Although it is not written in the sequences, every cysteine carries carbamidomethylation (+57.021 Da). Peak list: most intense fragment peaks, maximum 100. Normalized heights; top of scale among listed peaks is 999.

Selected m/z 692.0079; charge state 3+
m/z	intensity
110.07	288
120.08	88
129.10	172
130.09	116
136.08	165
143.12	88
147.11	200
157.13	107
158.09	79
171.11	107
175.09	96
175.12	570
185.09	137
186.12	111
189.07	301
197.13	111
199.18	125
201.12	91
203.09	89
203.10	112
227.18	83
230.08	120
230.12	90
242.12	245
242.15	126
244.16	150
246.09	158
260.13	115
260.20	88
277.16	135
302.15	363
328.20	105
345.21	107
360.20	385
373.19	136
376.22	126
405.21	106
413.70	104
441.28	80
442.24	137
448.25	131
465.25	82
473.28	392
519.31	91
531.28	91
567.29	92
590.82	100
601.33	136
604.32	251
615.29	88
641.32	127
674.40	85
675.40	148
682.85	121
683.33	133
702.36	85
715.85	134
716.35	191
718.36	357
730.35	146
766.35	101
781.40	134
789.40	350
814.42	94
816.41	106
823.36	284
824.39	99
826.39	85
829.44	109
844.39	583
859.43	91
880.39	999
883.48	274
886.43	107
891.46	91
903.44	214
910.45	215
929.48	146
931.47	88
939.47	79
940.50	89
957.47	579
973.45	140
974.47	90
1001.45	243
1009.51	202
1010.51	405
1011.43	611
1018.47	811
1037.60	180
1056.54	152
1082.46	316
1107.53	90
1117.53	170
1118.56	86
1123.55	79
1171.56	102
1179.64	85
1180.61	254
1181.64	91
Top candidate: GATLSHYNIVN[Deamidated]NANMIGQR
Confidence in the match: probable
Formula: C87H140N28O29S
Monoisotopic mass: 2073.0062 Da
Intensity explained: 39%
Source protein: Medium-chain acyl-CoA ligase ACSF2, mitochondrial (ACSF2, Q17QJ1)
Labelled peaks: 175.12 y1, 360.20 y3, 473.28 y4, 604.32 y5, 718.36 y6, 789.40 y7, 903.44 y8, 1018.47 y9, 1117.53 y10, 230.12 b3, 567.29 b6, 730.35 b7, 844.39 b8, 957.47 b9, 1056.54 b10, 1171.56 b11, 886.43 b17^2, 158.09 y1-NH3, 1001.45 y9-NH3, 826.39 b8-H2O, 413.70 b8-H2O^2, 939.47 b9-H2O, 702.36 a7, 929.48 a9, 302.15 MIG internal, 110.07 imm H, 136.08 imm Y

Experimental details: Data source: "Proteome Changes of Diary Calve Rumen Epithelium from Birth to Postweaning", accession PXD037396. Organism(s): Bos taurus. Proteins were cut into peptides with trypsin. The spectra come from Q Exactive HF, and fragmentation was by HCD.